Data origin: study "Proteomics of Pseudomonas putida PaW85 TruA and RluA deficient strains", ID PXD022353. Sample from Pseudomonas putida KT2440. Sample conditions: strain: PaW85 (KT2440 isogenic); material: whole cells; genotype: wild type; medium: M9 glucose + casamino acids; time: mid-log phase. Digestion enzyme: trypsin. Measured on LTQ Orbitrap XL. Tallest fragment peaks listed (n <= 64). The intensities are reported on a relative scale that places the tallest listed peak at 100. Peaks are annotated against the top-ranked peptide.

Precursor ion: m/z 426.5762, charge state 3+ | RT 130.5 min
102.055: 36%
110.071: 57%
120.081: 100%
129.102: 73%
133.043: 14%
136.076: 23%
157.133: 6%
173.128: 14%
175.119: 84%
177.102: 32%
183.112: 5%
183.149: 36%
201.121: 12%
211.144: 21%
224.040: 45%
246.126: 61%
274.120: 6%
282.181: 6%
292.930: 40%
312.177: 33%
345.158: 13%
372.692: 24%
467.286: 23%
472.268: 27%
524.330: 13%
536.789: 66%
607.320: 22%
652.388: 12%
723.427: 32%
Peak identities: [(175.119, "y(1)"), (312.177, "y(2)"), (524.330, "y(4)"), (652.388, "y(5)"), (723.427, "y(6)"), (467.286, "y(8)^2"), (274.120, "b(2)"), (345.158, "b(3)"), (133.043, "a(1)"), (246.126, "a(2)"), (282.181, "int. LAP"), (110.071, "immonium H")]
Assignment: C(cam)LAPIAQVLHR
ID confidence: 99%
Formula: C56H96N18O14S | Mass error: -0.5 ppm | Intensity explained: 38% | Bond coverage: 7 of 10 | Protein match: Glyceraldehyde-3-phosphate dehydrogenase (gapA, Q88P44) | Position in protein: 158-168 | Specificity: one end was not made by the enzyme | Stretches of unproven order: C1-L2, P4-I5, V8-L9